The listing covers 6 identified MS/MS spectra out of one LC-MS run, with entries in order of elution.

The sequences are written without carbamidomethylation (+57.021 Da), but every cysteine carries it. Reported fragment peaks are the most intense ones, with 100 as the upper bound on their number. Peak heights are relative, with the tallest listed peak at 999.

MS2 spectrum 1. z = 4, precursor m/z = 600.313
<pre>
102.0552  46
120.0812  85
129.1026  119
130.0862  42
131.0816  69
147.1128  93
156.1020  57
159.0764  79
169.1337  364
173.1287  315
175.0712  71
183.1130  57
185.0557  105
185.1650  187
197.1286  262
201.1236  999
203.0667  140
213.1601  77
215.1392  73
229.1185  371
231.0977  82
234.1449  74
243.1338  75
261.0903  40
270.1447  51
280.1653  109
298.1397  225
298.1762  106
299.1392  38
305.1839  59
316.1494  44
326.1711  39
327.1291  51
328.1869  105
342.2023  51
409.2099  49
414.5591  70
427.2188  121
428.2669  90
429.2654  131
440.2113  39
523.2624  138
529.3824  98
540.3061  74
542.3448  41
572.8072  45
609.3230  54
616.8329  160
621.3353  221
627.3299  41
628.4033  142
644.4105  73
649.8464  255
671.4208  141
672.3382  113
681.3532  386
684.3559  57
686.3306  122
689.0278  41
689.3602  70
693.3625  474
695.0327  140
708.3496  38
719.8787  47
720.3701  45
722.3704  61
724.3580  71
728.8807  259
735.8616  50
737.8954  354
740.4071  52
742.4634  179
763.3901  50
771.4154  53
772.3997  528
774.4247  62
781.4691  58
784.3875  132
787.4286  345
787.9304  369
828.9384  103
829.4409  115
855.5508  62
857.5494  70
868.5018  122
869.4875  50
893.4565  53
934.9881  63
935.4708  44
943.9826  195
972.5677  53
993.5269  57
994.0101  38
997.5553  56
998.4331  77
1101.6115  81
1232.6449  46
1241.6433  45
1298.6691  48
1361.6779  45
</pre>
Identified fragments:
102.0552  E immonium
120.0812  F immonium
129.1026  y(1)-H2O
130.0862  y(1)-NH3
147.1128  y(1)
175.0712  a(2)
185.0557  b(2)-H2O
203.0667  b(2)
280.1653  internal SIP-H2O
298.1397  b(3)-H2O
298.1762  internal SIP
316.1494  b(3)
342.2023  internal DLL
414.5591  y(10)+++
427.2188  internal PVTE
529.3824  y(4)
540.3061  internal PVTEL
572.8072  y(9)++
621.3353  y(10)++
644.4105  y(5)
649.8464  y(11)++
684.3559  y(12)-H2O++
693.3625  y(12)++
695.0327  y(19)+++
719.8787  y(13)-H2O++
720.3701  y(13)-NH3++
724.3580  b(7)-H2O
728.8807  y(13)++
763.3901  y(14)-H2O++
772.3997  y(14)++
781.4691  y(6)
828.9384  y(15)++
829.4409  y(15)++ isotope
868.5018  y(7)
893.4565  y(16)++
934.9881  y(17)-H2O++
935.4708  y(17)-NH3++
943.9826  y(17)++
993.5269  y(18)++
Best candidate: DSIPVTELSASGPFESHDLLRK
Certainty: 99%
Next best: none
Calculated mass: 2397.2176 Da

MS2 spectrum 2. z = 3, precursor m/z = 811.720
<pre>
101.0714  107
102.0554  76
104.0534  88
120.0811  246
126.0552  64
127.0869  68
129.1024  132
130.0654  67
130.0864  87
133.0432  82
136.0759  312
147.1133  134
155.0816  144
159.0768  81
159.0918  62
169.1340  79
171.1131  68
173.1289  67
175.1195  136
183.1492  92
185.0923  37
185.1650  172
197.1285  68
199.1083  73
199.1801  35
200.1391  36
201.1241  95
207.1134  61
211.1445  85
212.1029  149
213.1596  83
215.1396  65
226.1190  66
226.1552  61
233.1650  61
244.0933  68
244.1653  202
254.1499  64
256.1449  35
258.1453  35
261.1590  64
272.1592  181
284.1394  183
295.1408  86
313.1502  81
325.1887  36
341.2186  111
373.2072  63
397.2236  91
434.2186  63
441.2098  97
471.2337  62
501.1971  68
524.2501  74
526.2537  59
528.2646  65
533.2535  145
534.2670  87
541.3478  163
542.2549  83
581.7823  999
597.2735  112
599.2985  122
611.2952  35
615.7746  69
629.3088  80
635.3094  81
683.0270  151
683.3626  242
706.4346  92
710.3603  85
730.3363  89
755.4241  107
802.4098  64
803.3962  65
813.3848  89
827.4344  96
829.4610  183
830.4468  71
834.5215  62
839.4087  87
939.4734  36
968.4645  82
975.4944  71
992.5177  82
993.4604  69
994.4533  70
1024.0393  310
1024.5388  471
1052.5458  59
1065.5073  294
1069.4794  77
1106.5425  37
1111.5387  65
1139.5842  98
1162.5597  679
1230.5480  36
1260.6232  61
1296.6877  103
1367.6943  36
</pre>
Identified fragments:
101.0714  Q immonium
102.0554  E immonium
104.0534  M immonium
133.0432  C(cam) immonium
136.0759  Y immonium
159.0918  W immonium
175.1195  y(1)
295.1408  internal TPN-H2O
313.1502  internal TPN
397.2236  internal PWI
434.2186  y(3)
441.2098  internal PNTQ
524.2501  y(8)-H2O++
528.2646  internal PWIM
533.2535  y(8)++
581.7823  y(9)++
597.2735  y(4)
599.2985  b(5)
629.3088  internal PWIMT
710.3603  y(5)
730.3363  b(6)
813.3848  b(7)-H2O
839.4087  y(6)
968.4645  y(7)
1065.5073  y(8)
1162.5597  y(9)
Best candidate: MAPWIMTPNTQPPEELYVCR
Certainty: 99%
Next best: none
Calculated mass: 2432.1327 Da

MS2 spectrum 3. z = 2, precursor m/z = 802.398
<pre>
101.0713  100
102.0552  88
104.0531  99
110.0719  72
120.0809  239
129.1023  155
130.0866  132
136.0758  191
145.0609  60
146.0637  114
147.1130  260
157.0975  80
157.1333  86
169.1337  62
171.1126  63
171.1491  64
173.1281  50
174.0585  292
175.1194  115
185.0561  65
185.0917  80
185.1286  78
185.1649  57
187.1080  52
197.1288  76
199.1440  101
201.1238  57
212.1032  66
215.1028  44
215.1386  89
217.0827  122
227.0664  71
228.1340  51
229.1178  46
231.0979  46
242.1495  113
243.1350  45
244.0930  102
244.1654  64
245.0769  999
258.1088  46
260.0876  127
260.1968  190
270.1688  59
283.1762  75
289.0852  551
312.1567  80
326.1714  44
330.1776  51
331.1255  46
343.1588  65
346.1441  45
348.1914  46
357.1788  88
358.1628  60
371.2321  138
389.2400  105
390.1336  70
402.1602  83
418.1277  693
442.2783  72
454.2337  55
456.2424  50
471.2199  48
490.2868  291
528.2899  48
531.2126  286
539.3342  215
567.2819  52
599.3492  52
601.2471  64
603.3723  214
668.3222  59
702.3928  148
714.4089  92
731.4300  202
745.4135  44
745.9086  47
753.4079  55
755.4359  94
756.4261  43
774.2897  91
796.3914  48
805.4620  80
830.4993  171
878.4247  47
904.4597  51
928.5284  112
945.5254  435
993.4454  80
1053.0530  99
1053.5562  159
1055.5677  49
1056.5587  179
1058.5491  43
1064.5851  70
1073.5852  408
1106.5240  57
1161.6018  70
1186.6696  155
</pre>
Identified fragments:
101.0713  Q immonium
102.0552  E immonium
104.0531  M immonium
129.1023  y(1)-H2O
130.0866  y(1)-NH3
146.0637  a(1)
147.1130  y(1)
174.0585  b(1)
187.1080  internal DV-CO
197.1288  internal LT-H2O
215.1028  internal DV
215.1386  internal LT
217.0827  internal DE-CO
227.0664  internal DE-H2O
228.1340  internal VQ
231.0979  internal TE
242.1495  internal LQ
243.1350  internal EL
244.0930  internal QD
245.0769  internal DE
260.1968  y(2)
289.0852  b(2)
343.1588  internal QDV
357.1788  internal LQD
358.1628  internal DEL
371.2321  y(3)-H2O
389.2400  y(3)
390.1336  a(3)
418.1277  b(3)
456.2424  internal LQDV
471.2199  internal QDVQ
490.2868  y(4)
528.2899  y(9)-H2O++
531.2126  b(4)
603.3723  y(5)
714.4089  y(6)-NH3
731.4300  y(6)
830.4993  y(7)
945.5254  y(8)
1055.5677  y(9)-H2O
1056.5587  y(9)-NH3
1073.5852  y(9)
1186.6696  y(10)
Best candidate: (ac)-MDELQDVQLTEIK
Certainty: 99%
Next best: none
Calculated mass: 1602.7811 Da

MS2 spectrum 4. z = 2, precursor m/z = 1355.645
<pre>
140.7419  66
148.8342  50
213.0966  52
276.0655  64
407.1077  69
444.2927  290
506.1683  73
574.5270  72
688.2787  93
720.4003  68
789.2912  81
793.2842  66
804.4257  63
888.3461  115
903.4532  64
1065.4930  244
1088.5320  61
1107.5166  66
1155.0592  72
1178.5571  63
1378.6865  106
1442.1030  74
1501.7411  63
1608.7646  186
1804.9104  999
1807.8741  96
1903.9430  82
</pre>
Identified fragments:
276.0655  internal DC
444.2927  y(4)
506.1683  internal DCMV
789.2912  b(7)-H2O
804.4257  y(8)
888.3461  b(8)-H2O
1065.4930  y(10)
1178.5571  y(11)
1378.6865  y(13)
1608.7646  y(15)
1804.9104  y(17)
1903.9430  y(18)
Best candidate: AESIDCMVPVTESLLCTGSTDGVIR
Certainty: 90%
Next best: none
Calculated mass: 2709.2660 Da

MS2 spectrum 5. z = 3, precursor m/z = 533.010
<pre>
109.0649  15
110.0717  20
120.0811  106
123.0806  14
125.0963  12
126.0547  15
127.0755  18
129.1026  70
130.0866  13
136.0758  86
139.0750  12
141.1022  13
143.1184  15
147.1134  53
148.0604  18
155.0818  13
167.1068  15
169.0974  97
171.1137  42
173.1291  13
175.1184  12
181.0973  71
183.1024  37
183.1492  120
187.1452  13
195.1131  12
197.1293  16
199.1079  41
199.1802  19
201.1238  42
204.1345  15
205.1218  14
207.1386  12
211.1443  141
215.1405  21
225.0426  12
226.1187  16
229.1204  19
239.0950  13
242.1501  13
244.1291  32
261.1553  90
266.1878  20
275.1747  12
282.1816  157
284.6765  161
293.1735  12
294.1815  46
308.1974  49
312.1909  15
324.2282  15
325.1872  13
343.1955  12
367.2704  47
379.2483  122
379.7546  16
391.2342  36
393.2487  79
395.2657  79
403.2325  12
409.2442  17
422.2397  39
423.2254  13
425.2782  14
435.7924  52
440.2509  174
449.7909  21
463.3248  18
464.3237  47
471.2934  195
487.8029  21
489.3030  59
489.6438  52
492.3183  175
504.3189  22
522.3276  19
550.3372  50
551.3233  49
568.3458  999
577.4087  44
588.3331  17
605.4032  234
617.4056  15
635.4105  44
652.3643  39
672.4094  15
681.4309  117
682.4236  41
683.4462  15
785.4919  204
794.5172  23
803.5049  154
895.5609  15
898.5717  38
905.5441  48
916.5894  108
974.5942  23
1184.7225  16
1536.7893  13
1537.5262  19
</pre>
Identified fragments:
129.1026  y(1)-H2O
130.0866  y(1)-NH3
141.1022  internal PA-CO
147.1134  y(1)
169.0974  internal PA
171.1137  internal PT-CO
181.0973  internal PT-H2O
183.1492  a(2)
187.1452  internal TI-CO
195.1131  internal PP
197.1293  internal TI-H2O
199.1079  internal PT
211.1443  b(2)
215.1405  internal TI
244.1291  y(2)-NH3
261.1553  y(2)
282.1816  b(3)
284.6765  y(5)++
294.1815  internal LPT-H2O
308.1974  internal PLP
312.1909  internal LPT
324.2282  internal LPL
325.1872  internal PIN
367.2704  a(4)
395.2657  b(4)
409.2442  internal PLPT
422.2397  internal PPIN
425.2782  internal LPTI
464.3237  a(5)
471.2934  y(4)
487.8029  y(9)-H2O++
492.3183  b(5)
522.3276  internal PLPTI
551.3233  y(5)-NH3
568.3458  y(5)
577.4087  a(6)
605.4032  b(6)
635.4105  internal PLPTIL
681.4309  y(6)
785.4919  b(8)-H2O
794.5172  y(7)
803.5049  b(8)
895.5609  y(8)
898.5717  b(9)-H2O
916.5894  b(9)
Best candidate: IPALPLPTILPPINK
Certainty: 98%
Next best: none
Calculated mass: 1596.0015 Da

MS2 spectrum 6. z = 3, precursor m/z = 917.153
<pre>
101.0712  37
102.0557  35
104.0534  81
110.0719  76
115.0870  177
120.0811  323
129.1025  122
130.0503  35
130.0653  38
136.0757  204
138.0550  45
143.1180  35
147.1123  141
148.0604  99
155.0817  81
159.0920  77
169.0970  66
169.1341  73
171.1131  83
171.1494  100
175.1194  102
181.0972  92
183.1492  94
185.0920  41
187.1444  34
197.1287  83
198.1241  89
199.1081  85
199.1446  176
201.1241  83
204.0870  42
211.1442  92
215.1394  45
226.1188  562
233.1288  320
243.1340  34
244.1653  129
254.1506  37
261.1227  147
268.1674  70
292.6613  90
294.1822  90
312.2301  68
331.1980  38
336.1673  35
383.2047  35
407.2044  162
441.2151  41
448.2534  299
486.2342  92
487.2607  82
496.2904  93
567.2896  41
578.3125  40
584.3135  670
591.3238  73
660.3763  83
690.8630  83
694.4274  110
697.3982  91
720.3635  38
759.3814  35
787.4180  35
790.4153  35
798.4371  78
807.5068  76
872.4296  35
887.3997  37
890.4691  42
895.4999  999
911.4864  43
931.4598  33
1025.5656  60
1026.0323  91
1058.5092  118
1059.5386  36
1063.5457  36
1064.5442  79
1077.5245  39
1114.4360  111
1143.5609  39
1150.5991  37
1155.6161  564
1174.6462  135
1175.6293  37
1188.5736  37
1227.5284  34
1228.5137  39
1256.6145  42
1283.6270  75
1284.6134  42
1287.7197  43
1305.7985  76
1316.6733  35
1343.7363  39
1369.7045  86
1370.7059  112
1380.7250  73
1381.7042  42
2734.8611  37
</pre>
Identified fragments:
101.0712  Q immonium
102.0557  E immonium
120.0811  F immonium
136.0757  Y immonium
155.0817  internal PG
159.0920  W immonium
169.1341  internal PV-CO
171.1131  internal PT-CO
171.1494  a(2)
175.1194  y(1)
181.0972  internal PT-H2O
183.1492  internal LP-CO
187.1444  internal TL-CO
197.1287  internal PV
198.1241  internal PQ-CO
199.1081  internal PT
199.1446  b(2)
211.1442  internal LP
215.1394  internal TL
226.1188  internal PQ
233.1288  internal PY-CO
261.1227  internal PY
292.6613  y(6)++
312.2301  b(3)
383.2047  internal PVW
448.2534  y(9)++
486.2342  internal PQPY
487.2607  y(5)
496.2904  internal LPVW
567.2896  y(6)-NH3
578.3125  y(11)++
584.3135  y(6)
690.8630  y(13)++
694.4274  b(6)
697.3982  y(7)
798.4371  y(8)
807.5068  b(7)
895.4999  y(9)
1155.6161  y(11)
1316.6733  y(24)-H2O++
1369.7045  b(12)
1370.7059  b(12) isotope
1380.7250  y(13)
Best candidate: VVLPVWLNFDGEPQPYPTLPPGTGR
Certainty: 99%
Next best: none
Calculated mass: 2748.4275 Da

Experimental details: Sample origin: Homo sapiens. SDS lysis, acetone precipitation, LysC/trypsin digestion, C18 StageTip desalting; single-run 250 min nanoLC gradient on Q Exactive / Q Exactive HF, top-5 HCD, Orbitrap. Conditions of this sample: material: cell line; strain: OVISE. The digest was prepared with trypsin. Fragmentation: HCD.